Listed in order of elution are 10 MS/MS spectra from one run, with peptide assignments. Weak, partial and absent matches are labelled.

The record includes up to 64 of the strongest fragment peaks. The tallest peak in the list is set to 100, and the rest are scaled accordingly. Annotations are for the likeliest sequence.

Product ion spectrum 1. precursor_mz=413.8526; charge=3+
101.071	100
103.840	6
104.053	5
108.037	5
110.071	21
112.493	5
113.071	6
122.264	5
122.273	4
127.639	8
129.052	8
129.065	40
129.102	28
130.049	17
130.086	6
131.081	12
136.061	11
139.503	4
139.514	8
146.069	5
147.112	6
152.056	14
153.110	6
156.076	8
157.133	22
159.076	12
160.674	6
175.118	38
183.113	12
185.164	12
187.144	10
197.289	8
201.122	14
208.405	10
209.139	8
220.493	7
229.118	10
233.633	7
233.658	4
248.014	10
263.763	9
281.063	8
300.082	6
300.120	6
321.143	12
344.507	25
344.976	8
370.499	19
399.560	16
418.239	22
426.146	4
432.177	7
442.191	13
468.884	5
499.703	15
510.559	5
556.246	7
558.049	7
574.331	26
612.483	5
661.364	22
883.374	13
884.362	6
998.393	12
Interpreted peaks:
101.071  a2
129.065  b2
175.118  y1
418.239  y3
442.191  y7 2+
499.703  y8 2+
556.246  y9 2+
574.331  y5
661.364  y6
883.374  y7
998.393  y8
ID: GALDC[Cysteinyl]SGVKDR 0.90
Monoisotopic mass: 1238.5384 Da
Backbone bonds with an ion: 7 of 10
From protein: Small ribosomal subunit protein uS12 (rpsL, P0A7S5)
Residues: 100-110
Observed mass: 1238.536 Da
Order not shown by the fragments: G1-A2, G7-V8, K9-D10

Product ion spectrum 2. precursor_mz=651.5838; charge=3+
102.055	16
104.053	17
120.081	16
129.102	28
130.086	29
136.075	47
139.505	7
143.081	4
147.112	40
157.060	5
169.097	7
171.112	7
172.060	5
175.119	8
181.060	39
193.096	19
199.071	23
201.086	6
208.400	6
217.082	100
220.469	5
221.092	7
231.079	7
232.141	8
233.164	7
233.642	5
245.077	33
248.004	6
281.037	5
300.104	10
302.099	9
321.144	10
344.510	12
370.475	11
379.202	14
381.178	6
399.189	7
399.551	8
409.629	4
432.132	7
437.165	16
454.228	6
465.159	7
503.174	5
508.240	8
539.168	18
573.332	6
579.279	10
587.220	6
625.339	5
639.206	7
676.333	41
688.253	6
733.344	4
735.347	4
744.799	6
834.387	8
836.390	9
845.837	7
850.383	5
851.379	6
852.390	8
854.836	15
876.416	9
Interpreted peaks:
102.055  imm(E)
104.053  imm(M)
129.102  y1-H2O
130.086  y1-NH3
136.075  imm(Y)
147.112  y1
169.097  PA internal
193.096  GY-CO internal
201.086  AE internal
217.082  a2
221.092  GY internal
245.077  b2
302.099  b3
379.202  y3
399.189  PAET internal
437.165  a4
465.159  b4
508.240  y4
579.279  y5
676.333  y6
688.253  y13 2+
744.799  y14 2+
845.837  y16-H2O 2+
854.836  y16 2+
876.416  y8
ID: DEGYISDSGDAEPAETMK with a calcium ion in place of two protons (+37.947 Da); the site is not settled 0.90
From protein: Glycerol-3-phosphate acyltransferase (plsB, P58130)
Residues: 765-782
Observed mass: 1951.730 Da

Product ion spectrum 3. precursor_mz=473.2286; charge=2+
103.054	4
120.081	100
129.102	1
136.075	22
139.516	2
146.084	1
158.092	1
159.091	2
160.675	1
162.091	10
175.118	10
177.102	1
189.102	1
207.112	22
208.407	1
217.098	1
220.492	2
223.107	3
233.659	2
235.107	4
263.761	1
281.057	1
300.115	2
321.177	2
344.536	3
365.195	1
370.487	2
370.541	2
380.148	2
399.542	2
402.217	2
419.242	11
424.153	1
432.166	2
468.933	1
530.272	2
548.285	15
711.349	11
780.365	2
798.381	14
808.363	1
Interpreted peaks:
120.081  imm(F)
136.075  imm(Y)
158.092  y1-NH3
175.118  y1
207.112  a2
217.098  b2-H2O
235.107  b2
402.217  y3-NH3
419.242  y3
424.153  YEM internal
530.272  y4-H2O
548.285  y4
711.349  y5
780.365  y6-H2O
798.381  y6
ID: FSYEMIR 0.99
Monoisotopic mass: 944.4426 Da
Backbone bonds with an ion: 5 of 6
From protein: Glycerol-3-phosphate acyltransferase (plsB, P58130)
Residues: 259-265
Observed mass: 944.443 Da
Order not shown by the fragments: M5-I6

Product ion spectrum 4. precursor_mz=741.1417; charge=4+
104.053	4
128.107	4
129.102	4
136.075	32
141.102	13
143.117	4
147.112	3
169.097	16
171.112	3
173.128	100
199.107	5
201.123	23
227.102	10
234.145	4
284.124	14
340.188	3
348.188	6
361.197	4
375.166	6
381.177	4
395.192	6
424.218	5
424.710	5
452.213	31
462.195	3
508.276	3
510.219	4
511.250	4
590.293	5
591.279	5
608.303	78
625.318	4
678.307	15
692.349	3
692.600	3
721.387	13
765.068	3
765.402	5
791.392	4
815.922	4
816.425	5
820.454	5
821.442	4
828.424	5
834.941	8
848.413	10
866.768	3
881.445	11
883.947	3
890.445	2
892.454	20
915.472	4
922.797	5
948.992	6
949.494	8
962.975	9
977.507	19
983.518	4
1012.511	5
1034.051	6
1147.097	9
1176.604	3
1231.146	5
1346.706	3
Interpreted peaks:
104.053  imm(M)
129.102  y1-H2O
136.075  imm(Y)
141.102  PA-CO internal
143.117  LG-CO internal
147.112  y1
169.097  PA internal
171.112  LG internal
173.128  a2
199.107  PE-CO internal
201.123  b2
227.102  PE internal
234.145  y2
284.124  ADP internal
340.188  PEL internal
348.188  y3
361.197  y6 2+
375.166  PYN internal
381.177  DPAP internal
395.192  PAPE internal
462.195  PYNS internal
508.276  PAPEL internal
511.250  y4
590.293  y5-H2O
591.279  y5-NH3
608.303  y5
625.318  PELGLD internal
721.387  y6
765.068  y20 3+
765.402  y20 3+ isotope
820.454  y7
834.941  y14 2+
883.947  y15-NH3 2+
892.454  y15 2+
915.472  b18-NH3 2+
948.992  y16 2+
949.494  y16 2+ isotope
977.507  y17 2+
983.518  y8
1034.051  y18 2+
1147.097  y20 2+
1231.146  y22 2+
ID: SIP[Oxidation]ADPAPELGLDTSRPIMYVLPYNSK at M+1 0.75; or SIPADP[Oxidation]APELGLDTSRPIMYVLPYNSK at M+1 0.10
Same sequence; the site is what is uncertain.
From protein: Glycerol-3-phosphate acyltransferase (plsB, P58130)
Residues: 24-50
Observed mass: 2960.538 Da (M+1 peak)

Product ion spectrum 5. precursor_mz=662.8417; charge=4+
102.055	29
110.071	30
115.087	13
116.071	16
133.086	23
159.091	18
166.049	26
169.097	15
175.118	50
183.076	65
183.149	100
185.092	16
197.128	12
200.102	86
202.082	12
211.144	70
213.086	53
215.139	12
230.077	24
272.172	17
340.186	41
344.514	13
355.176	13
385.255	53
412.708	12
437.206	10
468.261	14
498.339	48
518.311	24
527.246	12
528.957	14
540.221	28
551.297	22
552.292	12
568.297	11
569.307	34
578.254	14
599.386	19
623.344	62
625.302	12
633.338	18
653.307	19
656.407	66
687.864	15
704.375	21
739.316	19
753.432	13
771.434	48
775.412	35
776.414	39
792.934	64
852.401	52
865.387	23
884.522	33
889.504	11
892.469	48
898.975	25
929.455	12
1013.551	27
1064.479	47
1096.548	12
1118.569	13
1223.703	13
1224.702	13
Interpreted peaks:
102.055  imm(E)
110.071  imm(H)
175.118  y1
183.076  b2-NH3
183.149  LP-CO internal
185.092  PD-CO internal
197.128  TL-H2O internal
200.102  b2
211.144  LP internal
213.086  PD internal
215.139  TL internal
272.172  y2
340.186  PLE internal
385.255  y3
498.339  y4
568.297  PLEID internal
599.386  y5
656.407  y6
687.864  y12 2+
739.316  b7
753.432  y7-H2O
771.434  y7
792.934  y14 2+
852.401  b8
884.522  y8
898.975  y16 2+
1013.551  y9
1064.479  b10
1223.703  y11
1224.702  y11 isotope
ID: AQCLAHDLPDPLEPLEIDGTLLPR, carrying a sodium ion in place of a proton (+21.982 Da) at an undetermined site 0.90
From protein: Glycerol-3-phosphate acyltransferase (plsB, P58130)
Residues: 58-81
Observed mass: 2647.338 Da

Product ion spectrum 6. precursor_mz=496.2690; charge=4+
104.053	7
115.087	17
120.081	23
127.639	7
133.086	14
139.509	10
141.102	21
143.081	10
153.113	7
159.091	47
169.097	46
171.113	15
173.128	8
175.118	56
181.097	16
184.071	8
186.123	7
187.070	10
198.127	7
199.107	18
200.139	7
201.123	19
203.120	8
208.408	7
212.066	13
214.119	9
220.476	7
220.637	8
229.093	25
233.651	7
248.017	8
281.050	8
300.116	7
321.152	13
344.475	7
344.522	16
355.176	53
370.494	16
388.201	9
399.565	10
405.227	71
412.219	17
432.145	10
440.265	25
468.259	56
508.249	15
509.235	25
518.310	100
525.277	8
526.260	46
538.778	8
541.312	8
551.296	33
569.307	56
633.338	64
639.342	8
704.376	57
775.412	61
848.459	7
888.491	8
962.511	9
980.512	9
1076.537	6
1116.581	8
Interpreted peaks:
104.053  imm(M)
115.087  AA-CO internal
141.102  a2
143.081  AA internal
159.091  imm(W)
169.097  b2
171.113  TP-CO internal
173.128  TV-CO internal
175.118  y1
181.097  TP-H2O internal
186.123  VN-CO internal
187.070  AD internal
199.107  TP internal
201.123  TV internal
203.120  y3 2+
214.119  VN internal
229.093  NN internal
355.176  b3
388.201  y3-NH3
405.227  y3
412.219  PTVN internal
440.265  a4
468.259  b4
518.310  y4
526.260  PTVNN internal
541.312  a5
551.296  b5-H2O
569.307  b5
633.338  y5
639.342  PTVNNI internal
704.376  y6
775.412  y7
848.459  b8-H2O
888.491  y8
962.511  b9-H2O
980.512  b9
1116.581  y10
ID: PAWLTPTVNNIAADLMVR 0.99
Monoisotopic mass: 1981.0455 Da
Backbone bonds with an ion: 13 of 17
From protein: Glycerol-3-phosphate acyltransferase (plsB, P58130)
Residues: 498-515
Observed mass: 1981.047 Da
Order not shown by the fragments: P1-A2, P6-V8, M16-V17

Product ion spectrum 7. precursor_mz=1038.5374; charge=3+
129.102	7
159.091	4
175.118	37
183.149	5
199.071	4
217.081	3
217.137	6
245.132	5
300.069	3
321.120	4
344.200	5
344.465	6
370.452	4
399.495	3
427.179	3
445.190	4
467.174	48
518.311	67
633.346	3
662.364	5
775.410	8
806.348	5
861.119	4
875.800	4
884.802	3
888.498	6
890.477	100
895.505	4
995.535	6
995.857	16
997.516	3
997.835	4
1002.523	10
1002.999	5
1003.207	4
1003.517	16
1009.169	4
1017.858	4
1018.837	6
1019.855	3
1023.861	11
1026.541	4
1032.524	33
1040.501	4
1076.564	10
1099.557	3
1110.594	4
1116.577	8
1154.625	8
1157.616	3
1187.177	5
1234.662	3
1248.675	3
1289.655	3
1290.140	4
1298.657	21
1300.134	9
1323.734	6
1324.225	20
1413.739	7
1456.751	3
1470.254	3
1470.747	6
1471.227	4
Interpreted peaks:
159.091  imm(W)
175.118  y1
199.071  b2-H2O
217.081  b2
217.137  LM-CO internal
245.132  LM internal
344.200  LMV internal
467.174  b4
518.311  y4
633.346  y5
775.410  y7
806.348  b7
888.498  y8
1002.523  y9
1032.524  p-H2O 3+
1099.557  y10-NH3
1110.594  y20-NH3 2+
1116.577  y10
1154.625  y21 2+
1289.655  b24-H2O 2+
1290.140  b24-NH3 2+
1298.657  b24 2+
1324.225  y24 2+
1413.739  y13
1470.254  b27 2+
1470.747  b27 2+ isotope
ID: ESIDPIEAVRPAWLTPTVNNIAADLMVR plus a sodium ion in place of a proton (+21.982 Da), site not determined 0.40
Observed mass: 3112.590 Da

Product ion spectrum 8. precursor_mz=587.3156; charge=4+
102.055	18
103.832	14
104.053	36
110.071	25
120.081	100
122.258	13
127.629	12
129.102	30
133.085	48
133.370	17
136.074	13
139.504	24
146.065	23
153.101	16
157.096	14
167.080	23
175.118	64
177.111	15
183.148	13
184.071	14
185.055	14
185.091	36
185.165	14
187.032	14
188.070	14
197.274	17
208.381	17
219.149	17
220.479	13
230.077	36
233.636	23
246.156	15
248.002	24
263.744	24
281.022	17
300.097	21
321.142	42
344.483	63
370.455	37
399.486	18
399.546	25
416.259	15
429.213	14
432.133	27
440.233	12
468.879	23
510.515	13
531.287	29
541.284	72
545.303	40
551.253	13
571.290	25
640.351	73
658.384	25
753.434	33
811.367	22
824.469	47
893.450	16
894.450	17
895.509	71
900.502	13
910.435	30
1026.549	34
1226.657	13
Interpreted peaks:
104.053  imm(M)
110.071  imm(H)
175.118  y1
230.077  b2
429.213  PSLM internal
440.233  y3
541.284  y4
551.253  b5
571.290  PSLMAA internal
640.351  y5
753.434  y6
811.367  b7
824.469  y7
895.509  y8
910.435  b8
1026.549  y9
1226.657  y11
ID: N[Deamidated]NIAHM[Oxidation]LVLPSLMAAIVTQHR 0.50; or NN[Deamidated]IAHM[Oxidation]LVLPSLMAAIVTQHR 0.45
Same sequence; the site is what is uncertain.
From protein: Glycerol-3-phosphate acyltransferase (plsB, P58130)
Residues: 611-631
Observed mass: 2345.233 Da

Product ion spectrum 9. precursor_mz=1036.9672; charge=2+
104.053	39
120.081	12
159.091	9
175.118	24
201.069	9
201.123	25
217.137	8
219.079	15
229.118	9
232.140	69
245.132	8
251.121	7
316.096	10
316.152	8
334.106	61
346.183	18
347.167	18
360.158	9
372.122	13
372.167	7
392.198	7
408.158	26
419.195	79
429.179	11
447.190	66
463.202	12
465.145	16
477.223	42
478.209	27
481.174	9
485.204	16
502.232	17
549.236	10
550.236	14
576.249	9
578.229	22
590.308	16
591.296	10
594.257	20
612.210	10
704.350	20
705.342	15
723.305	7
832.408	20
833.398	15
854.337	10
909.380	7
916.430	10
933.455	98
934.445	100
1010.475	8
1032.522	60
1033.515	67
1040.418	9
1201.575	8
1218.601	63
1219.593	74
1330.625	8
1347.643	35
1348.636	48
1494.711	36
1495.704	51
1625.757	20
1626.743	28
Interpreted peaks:
104.053  imm(M)
120.081  imm(F)
159.091  imm(W)
175.118  y1
201.069  b2-H2O
201.123  VT internal
217.137  IM-CO internal
219.079  b2
229.118  DI internal
232.140  y2
245.132  IM internal
316.096  b3-H2O
316.152  SDI internal
334.106  b3
346.183  y3
360.158  DIM internal
392.198  IMF internal
408.158  MFE internal
419.195  a4
429.179  b4-H2O
447.190  b4
477.223  y4
550.236  a5
578.229  b5
590.308  y5
704.350  y6
832.408  y7
854.337  b7
916.430  y8-NH3
933.455  y8
1032.522  y9
1040.418  b8
1201.575  y10-NH3
1218.601  y10
1330.625  y11-NH3
1347.643  y11
1348.636  y11 isotope
1494.711  y12
1495.704  y12 isotope
1625.757  y13
ID: MSDIMFEWVTQNIMNGR at M+1 0.65; or MSDIMFEWVTQNIMN[Deamidated]GR 0.10; or MSDIMFEWVTQN[Deamidated]IMNGR 0.05
From protein: CDP-diacylglycerol--serine O-phosphatidyltransferase PssA (pssA, P23830)
Residues: 179-195
Observed mass: 2071.920 Da (M+1 peak)

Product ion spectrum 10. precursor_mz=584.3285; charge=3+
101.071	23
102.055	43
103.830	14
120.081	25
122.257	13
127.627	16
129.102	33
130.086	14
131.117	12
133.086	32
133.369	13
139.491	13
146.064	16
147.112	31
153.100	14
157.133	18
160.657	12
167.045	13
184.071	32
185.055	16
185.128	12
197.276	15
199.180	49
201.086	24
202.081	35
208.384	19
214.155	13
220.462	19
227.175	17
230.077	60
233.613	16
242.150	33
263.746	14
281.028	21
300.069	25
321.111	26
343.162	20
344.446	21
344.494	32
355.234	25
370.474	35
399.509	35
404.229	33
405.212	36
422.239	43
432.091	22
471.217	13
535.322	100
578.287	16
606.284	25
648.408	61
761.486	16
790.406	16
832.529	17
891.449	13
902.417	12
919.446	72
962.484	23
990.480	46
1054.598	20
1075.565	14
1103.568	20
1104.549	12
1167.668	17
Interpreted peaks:
101.071  imm(Q)
120.081  imm(F)
129.102  y1-H2O
130.086  y1-NH3
147.112  y1
157.133  IA-CO internal
185.128  IA internal
199.180  II-CO internal
202.081  a2
214.155  IQ-CO internal
227.175  II internal
230.077  b2
242.150  IQ internal
343.162  b3
355.234  IQI internal
404.229  y3-H2O
405.212  y3-NH3
422.239  y3
471.217  b4
535.322  y4
648.408  y5
761.486  y6
832.529  y7
891.449  a8
902.417  b8-NH3
919.446  b8
962.484  a9
990.480  b9
1054.598  y9
1103.568  b10
1167.668  y10
ID: NDIQIIAEALLIQFK + a sodium ion in place of a proton (+21.982 Da) (site open) 0.90
From protein: DNA polymerase (2, P03680)
Residues: 168-182
Observed mass: 1749.964 Da

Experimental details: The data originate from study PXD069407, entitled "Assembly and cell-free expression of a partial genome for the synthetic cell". PURE reactions (37 °C, 16 h) digested overnight with trypsin in ammonium bicarbonate; nano-LC C18 (50 cm, 105 min gradient) on Q Exactive Plus, data-dependent top-10 HCD. Recorded for this sample: material: cell-free expression reaction (PURE system); time: 16 h at 37 °C; extract: tryptic digest. Proteins were subjected to digestion with trypsin.